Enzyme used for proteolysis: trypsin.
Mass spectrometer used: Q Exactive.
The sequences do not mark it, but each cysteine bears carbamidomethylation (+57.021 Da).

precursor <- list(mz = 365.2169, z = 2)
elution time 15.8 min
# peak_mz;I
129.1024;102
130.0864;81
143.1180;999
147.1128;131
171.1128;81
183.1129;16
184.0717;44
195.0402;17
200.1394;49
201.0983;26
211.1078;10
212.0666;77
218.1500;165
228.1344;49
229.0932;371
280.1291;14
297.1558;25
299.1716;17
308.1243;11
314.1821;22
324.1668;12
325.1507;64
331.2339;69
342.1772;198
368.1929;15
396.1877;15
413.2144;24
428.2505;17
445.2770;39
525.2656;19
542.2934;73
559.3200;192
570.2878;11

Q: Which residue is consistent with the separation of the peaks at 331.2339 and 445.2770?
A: The interval measures 114.0431 and matches asparagine (N), residue mass 114.0429.

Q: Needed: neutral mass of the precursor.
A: It comes to 728.419 Da, via (m/z − 1.00728) × 2.

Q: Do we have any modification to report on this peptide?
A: No.

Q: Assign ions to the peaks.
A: 147.1128 [y(1)] | 218.1500 [y(2)] | 331.2339 [y(3)] | 445.2770 [y(4)] | 559.3200 [y(5)] | 171.1128 [b(2)] | 129.1024 [y(1)-18] | 130.0864 [y(1)-17] | 200.1394 [y(2)-18] | 428.2505 [y(4)-17] | 542.2934 [y(5)-17] | 143.1180 [a(2)] | 201.0983 [internal NN-28] | 228.1344 [internal LN] | 229.0932 [internal NN] | 299.1716 [internal NLA] | 342.1772 [internal LNN] | 413.2144 [internal NNLA]

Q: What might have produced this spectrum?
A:
1. GLNNLAK - confident

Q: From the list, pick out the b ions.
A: b2.

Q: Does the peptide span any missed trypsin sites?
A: Count: 0.